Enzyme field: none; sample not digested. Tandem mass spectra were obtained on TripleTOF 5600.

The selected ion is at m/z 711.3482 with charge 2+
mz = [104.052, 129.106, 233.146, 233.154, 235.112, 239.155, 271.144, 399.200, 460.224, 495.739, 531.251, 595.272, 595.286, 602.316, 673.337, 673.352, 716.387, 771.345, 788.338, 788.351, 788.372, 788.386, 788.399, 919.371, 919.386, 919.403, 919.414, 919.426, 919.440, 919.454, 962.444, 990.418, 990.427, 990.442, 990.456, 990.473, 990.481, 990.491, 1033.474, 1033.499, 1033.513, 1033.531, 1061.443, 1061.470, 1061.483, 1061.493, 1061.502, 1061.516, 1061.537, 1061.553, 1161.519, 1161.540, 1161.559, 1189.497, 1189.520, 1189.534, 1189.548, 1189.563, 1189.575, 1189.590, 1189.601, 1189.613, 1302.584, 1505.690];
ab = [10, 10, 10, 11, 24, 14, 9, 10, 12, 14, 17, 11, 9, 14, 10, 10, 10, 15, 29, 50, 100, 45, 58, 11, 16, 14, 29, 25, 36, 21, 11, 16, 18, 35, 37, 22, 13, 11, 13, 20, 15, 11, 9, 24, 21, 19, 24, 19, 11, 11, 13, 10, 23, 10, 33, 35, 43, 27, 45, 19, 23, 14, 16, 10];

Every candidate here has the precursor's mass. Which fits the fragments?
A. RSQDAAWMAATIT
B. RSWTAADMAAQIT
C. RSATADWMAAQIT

(B)

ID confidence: 0.99
Matched peaks: 104.052 (immonium M), 233.146 (y2), 271.144 (int(AAQ)), 460.224 (b8(2+)), 495.739 (b9(2+)), 531.251 (b4), 595.272 (b11(2+)), 602.316 (b5), 673.337 (b6), 771.345 (b7-17), 788.372 (b7), 919.414 (b8), 962.444 (a9), 990.442 (b9), 1033.499 (a10), 1061.483 (b10), 1161.519 (y11-17), 1161.540 (a11), 1189.548 (b11), 1302.584 (b12)